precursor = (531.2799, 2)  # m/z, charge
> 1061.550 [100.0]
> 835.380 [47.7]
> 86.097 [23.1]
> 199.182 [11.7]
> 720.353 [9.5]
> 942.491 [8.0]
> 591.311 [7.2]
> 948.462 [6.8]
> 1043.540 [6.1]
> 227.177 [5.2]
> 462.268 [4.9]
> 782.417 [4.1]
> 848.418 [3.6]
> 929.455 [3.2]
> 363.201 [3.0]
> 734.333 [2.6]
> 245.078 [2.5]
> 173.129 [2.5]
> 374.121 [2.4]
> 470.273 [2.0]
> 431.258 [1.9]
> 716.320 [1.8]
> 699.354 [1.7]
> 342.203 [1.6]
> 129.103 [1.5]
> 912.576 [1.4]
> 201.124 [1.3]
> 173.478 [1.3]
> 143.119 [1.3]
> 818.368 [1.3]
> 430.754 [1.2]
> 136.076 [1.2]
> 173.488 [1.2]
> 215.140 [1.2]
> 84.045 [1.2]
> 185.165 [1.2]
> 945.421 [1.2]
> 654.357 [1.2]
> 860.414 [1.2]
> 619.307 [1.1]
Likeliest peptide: LLDEEVSRT
Probability: 99%
Precursor mass error: +4.9 ppm
Explained intensity: 84%
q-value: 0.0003
Species: Homo sapiens
Measured neutral mass: 1060.545 Da
Fragment annotation: 84.045 is imm. E-H2O; 86.097 is imm. L/I; 199.182 is a2; 227.177 is b2; 245.078 is internal DE; 342.203 is b3; 363.201 is y3; 374.121 is internal DEE; 462.268 is y4; 591.311 is y5; 699.354 is b6; 720.353 is y6; 835.380 is y7; 942.491 is b8; 948.462 is y8; 1061.550 is parent
Looks chimeric with: RLAEPSQM[+15.9949]L, charge 2, m/z 530.78; its peaks: 470.273 is b4; 654.357 is b6; 782.417 is b7; 929.455 is b8

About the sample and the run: The sample was obtained from Homo sapiens. Sample conditions: run type: fraction series; strain: SK-N-MC expressing HLA-A*02:01; material: cells; health: Ewing sarcoma; treatment: untreated; extract: HLA class I peptides (bb7.2 immunoprecipitation); fraction: 3. The peptides went into the measurement without being digested by a protease. The instrument used was Orbitrap Fusion.